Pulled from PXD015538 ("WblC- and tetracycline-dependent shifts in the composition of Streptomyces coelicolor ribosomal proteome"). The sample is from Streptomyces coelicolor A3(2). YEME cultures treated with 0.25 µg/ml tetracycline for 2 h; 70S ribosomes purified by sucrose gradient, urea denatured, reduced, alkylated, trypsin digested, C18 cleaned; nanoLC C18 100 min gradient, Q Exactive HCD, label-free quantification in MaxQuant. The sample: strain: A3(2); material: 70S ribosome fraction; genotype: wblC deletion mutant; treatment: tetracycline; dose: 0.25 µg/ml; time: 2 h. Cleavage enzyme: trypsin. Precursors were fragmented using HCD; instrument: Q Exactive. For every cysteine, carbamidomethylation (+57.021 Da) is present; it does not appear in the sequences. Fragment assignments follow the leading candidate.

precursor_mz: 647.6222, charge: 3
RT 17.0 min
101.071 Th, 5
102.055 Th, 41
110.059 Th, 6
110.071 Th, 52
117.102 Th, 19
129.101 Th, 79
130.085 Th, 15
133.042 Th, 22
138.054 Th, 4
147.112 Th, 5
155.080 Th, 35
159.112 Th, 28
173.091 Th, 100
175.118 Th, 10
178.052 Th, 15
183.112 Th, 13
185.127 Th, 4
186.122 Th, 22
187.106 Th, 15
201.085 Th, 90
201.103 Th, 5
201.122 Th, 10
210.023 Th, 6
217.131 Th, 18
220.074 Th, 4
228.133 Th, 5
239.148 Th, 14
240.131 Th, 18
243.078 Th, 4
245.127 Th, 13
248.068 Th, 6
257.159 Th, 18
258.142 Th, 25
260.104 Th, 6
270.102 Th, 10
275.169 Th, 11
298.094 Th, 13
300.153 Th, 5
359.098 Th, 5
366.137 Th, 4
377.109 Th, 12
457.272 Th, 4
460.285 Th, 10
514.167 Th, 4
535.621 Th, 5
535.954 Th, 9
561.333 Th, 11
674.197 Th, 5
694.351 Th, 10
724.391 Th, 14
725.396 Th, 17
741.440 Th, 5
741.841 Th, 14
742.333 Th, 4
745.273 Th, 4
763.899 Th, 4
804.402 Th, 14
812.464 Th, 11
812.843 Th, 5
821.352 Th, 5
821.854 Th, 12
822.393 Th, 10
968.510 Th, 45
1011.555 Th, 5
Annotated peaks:
147.112,y1
275.169,y2
460.285,y4
561.333,y5
724.391,y6
968.510,y8
821.352,y13 2+
201.085,b2
300.153,b3
129.101,y1-H2O
130.085,y1-NH3
257.159,y2-H2O
258.142,y2-NH3
812.843,y13-NH3 2+
173.091,a2
359.098,CSE-H2O internal
377.109,CSE internal
514.167,SECH internal
694.351,PFYTGK internal
101.071,Imm-Q
102.055,Imm-E
110.071,Imm-H
133.042,Imm-C(cam)
Putative peptide: AEVCSECHPFYTGKQK [very high]
Chemical formula: C83H125N23O27S2
Theoretical neutral mass: 1939.8557 Da
Precursor mass error: -5.6 ppm
Share of listed intensity explained: 58%
Cleavages seen: 8 of 15
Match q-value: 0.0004
Organism: Streptomyces coelicolor
Stretches of unproven order: A1-E2, C4-H8, P9-F10, G13-K14